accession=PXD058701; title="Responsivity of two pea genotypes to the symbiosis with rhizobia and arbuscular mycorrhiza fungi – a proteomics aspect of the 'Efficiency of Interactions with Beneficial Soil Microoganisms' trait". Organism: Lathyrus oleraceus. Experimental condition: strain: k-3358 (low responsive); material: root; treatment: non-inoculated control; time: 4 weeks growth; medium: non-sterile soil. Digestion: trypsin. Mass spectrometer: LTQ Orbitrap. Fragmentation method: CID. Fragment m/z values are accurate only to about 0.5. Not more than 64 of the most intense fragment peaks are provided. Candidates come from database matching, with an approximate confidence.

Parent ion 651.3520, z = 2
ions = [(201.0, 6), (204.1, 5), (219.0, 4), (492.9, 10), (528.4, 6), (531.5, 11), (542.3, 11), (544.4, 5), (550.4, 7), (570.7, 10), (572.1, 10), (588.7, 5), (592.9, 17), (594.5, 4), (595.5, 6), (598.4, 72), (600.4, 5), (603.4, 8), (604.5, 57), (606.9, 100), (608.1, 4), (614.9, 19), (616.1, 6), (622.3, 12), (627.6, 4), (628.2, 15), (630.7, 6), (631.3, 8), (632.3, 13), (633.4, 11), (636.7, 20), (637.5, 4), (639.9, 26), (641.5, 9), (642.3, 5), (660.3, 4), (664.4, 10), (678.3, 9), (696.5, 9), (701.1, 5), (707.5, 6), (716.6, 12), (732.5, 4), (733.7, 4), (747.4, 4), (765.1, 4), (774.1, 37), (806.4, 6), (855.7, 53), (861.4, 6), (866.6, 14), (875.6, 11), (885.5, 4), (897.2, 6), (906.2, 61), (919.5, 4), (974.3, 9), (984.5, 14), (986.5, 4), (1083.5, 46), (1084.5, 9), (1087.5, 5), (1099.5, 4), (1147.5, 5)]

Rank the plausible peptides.
TLILEEERVEA [98%]

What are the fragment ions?
201.0 [y2-18], 219.0 [y2], 492.9 [b8^2+], 542.3 [b9^2+ or a5], 544.4 [y9^2+], 603.4 [y5], 606.9 [b10^2+], 732.5 [y6], 861.4 [y7], 974.3 [y8], 984.5 [b8], 1083.5 [b9], 1084.5 [b9 M+1], 1087.5 [y9]

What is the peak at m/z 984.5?
m/z 984.5: b8, the first 8 residues (TLILEEER), charge 1+.

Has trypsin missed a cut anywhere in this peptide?
1, on the C-terminal side of R8.

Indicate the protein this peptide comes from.
Small ribosomal subunit protein uS5 (KIW84_061277, A0A9D4W535, Pisum sativum), residues 267 to 277 (not unique: other genes encoding it, 1).